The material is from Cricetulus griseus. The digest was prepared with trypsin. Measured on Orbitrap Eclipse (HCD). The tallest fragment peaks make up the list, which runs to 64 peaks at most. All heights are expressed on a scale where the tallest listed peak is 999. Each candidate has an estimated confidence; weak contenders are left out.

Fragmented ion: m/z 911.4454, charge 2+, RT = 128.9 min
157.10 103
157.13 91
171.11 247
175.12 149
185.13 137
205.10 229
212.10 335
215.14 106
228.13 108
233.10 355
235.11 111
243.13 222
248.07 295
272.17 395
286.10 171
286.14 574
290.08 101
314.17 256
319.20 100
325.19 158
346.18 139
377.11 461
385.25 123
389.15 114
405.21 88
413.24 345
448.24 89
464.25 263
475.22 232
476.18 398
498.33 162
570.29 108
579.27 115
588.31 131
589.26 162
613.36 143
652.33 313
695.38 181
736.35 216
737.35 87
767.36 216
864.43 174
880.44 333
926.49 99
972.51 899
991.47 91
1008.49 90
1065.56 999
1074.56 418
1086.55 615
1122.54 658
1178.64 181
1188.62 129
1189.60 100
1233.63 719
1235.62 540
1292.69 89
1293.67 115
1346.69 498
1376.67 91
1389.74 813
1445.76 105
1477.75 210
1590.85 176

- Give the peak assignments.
  175.12 = y1 +R, 272.17 = y2 +P, 385.25 = y3 +I, 498.33 = y4 +I, 613.36 = y5 +D, 972.51 = y8 +PFD, 1086.55 = y9 +N, 1233.63 = y10 +F, 1346.69 = y11 +L, 1445.76 = y12 +V, 248.07 = b2 +SC[+57.0215], 377.11 = b3 +E, 476.18 = b4 +V, 589.26 = b5 +L, 389.15 = C[+57.0215]EV internal

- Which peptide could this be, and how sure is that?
  SC[+57.0215]EVLFNPFDDIIPR
Chance of being right: 99%
Further peaks fit a co-eluting peptide: TMLELLNQLDGFEATK [z=2] - 233.10 = b2, 346.18 = b3, 652.33 = y6, 767.36 = y7, 1008.49 = y9, 1122.54 = y10, 1235.62 = y11, 1477.75 = y13